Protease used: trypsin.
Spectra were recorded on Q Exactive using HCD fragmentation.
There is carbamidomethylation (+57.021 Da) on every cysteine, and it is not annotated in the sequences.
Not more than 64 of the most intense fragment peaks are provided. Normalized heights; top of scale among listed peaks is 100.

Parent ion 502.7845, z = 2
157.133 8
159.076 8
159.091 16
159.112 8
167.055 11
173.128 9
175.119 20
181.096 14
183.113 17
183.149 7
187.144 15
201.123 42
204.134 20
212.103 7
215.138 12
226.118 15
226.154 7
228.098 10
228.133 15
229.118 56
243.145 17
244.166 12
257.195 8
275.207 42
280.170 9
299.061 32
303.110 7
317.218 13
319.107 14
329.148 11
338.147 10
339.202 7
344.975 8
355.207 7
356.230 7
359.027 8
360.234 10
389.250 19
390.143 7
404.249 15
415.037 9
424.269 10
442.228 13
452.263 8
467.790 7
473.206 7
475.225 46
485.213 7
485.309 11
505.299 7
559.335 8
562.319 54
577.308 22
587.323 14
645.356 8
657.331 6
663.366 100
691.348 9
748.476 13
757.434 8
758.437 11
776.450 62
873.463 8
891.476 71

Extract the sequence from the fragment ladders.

The precursor has m/z 502.7845 and charge 2+, which gives a neutral mass of 1003.554 Da.

y ions, from the C-terminus, starting at water plus a proton (19.018):
y2 204.134: +185.116 = a gap consistent with G + K
y3 317.218: +113.084 = L/I
y4 404.249: +87.031 = S
y5 505.299: +101.050 = T
y6 562.319: +57.020 = G
y7 663.366: +101.047 = T
y8 776.450: +113.084 = L/I
y9 891.476: +115.026 = D
End of the y ladder to MH+: 113.09 = L/I

From these steps alone: LDLTGTSL[185.116]. Mass does not tell L from I, so L stands for either.

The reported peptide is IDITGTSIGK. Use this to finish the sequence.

Gap 185.116 -> GK (185.116)
The peptide's calculated mass is 1003.555 Da.

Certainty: 0.99
Annotation: y2 = 204.134, y3 = 317.218, y4 = 404.249, y5 = 505.299, y6 = 562.319, y7 = 663.366, y8 = 776.450, y9 = 891.476, b2 = 229.118, y7-H2O = 645.356, y8-H2O = 758.437, y9-H2O = 873.463, a2 = 201.123, internal TG = 159.076, internal IT-CO = 187.144, internal IT = 215.138